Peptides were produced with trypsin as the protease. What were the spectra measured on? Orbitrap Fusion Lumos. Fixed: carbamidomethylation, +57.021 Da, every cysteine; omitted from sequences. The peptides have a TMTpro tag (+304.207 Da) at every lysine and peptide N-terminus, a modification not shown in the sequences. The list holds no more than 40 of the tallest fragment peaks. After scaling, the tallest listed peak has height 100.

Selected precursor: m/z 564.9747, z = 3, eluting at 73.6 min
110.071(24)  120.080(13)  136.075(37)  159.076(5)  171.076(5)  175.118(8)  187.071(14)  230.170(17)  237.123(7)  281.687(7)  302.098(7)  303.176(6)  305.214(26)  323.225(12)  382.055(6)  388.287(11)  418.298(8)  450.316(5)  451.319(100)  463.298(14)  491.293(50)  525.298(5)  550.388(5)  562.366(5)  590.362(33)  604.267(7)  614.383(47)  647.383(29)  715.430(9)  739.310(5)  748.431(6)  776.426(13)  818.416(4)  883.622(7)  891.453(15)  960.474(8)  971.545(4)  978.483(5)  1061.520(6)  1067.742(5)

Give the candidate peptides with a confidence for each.
WVGEDSTYK [0.99]

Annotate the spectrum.
451.319 y1 +K, 614.383 y2 +Y, 715.430 y3 +T, 491.293 b1 +W, 590.362 b2 +V, 647.383 b3 +G, 776.426 b4 +E, 891.453 b5 +D, 978.483 b6 +S, 960.474 b6-H2O, 1061.520 b7-H2O, 463.298 a1, 562.366 a2, 748.431 a4, 159.076 int. GE-CO, 187.071 int. GE, 302.098 int. GED, 136.075 imm Y, 305.214 whole tag

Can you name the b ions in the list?
b1, b2, b3, b4, b5 and b6.

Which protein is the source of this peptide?
Large ribosomal subunit protein eL15 (Rpl15, Q9CZM2), residues 120 to 128.

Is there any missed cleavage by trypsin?
No, none.

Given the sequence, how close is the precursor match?
The expected m/z is 564.9745, making the error +0.4 ppm.